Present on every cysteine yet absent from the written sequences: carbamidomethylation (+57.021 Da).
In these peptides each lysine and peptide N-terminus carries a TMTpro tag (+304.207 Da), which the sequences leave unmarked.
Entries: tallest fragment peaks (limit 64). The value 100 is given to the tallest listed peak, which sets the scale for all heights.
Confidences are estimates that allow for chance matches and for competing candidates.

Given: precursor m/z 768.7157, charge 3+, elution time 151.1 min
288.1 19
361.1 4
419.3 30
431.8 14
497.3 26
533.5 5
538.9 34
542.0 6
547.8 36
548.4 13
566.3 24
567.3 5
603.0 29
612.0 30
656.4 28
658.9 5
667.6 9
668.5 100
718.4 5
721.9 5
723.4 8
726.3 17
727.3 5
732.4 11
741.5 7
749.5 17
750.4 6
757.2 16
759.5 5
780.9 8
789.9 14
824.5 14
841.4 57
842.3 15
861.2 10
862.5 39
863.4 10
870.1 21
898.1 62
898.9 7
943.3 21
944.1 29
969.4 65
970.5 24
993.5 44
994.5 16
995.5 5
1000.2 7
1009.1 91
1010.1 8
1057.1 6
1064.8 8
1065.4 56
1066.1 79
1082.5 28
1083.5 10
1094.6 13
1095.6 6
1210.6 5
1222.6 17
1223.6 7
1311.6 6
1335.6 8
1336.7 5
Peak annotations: 288.1 is y2 +IR | 419.3 is y3 +M | 566.3 is y4 +F | 726.3 is y5 +C | 841.4 is y6 +D | 969.4 is y7 +Q | 1082.5 is y8 +L | 542.0 is y8^2 | 1210.6 is y9 +Q | 1311.6 is y10 +T | 656.4 is y10^2 | 721.9 is y11^2 +M | 749.5 is b4 | 862.5 is b5 +I | 431.8 is b5^2 | 993.5 is b6 +M | 497.3 is b6^2 | 1094.6 is b7 +T | 547.8 is b7^2 | 1222.6 is b8 +Q | 612.0 is b8^2 | 1335.6 is b9 +L | 668.5 is b9^2 | 732.4 is b10^2 +Q | 789.9 is b11^2 +D | 870.1 is b12^2 +C | 943.3 is b13^2 +F | 1009.1 is b14^2 +M | 1065.4 is b15^2 +I | 603.0 is b8-H2O^2 | 723.4 is b10-H2O^2 | 780.9 is b11-H2O^2 | 567.3 is y4+i | 727.3 is y5+i | 750.4 is b4+i | 842.3 is y6+i | 863.4 is b5+i | 970.5 is y7+i | 994.5 is b6+i | 1083.5 is y8+i | 1095.6 is b7+i | 1223.6 is b8+i | 1336.7 is b9+i
Match: TVEDIMTQLQDCFMIR (very high, 99%)
Modified residues: only the fixed ones; Calculated mass: 2303.1285 Da; Backbone bonds with an ion: 12 of 15; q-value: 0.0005; Protein: Metal transporter CNNM4 (CNNM4, Q6P4Q7); Organism: Homo sapiens; Residues whose order the peaks leave open: T1-D4

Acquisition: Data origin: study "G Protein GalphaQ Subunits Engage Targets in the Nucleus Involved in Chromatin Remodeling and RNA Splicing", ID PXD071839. Sample: Homo sapiens. Experimental condition: strain: HEK293A; material: cells; extract: streptavidin pulldown of biotinylated proteins; multiplexed conditions: Galphaq(Q209L)-TurboID, Galphaq(wild type)-TurboID, TurboID-CaaX control. Digestion of the proteins employed trypsin. Precursors were fragmented using CID; instrument: Orbitrap Fusion. Fragment m/z values are accurate only to about 0.5.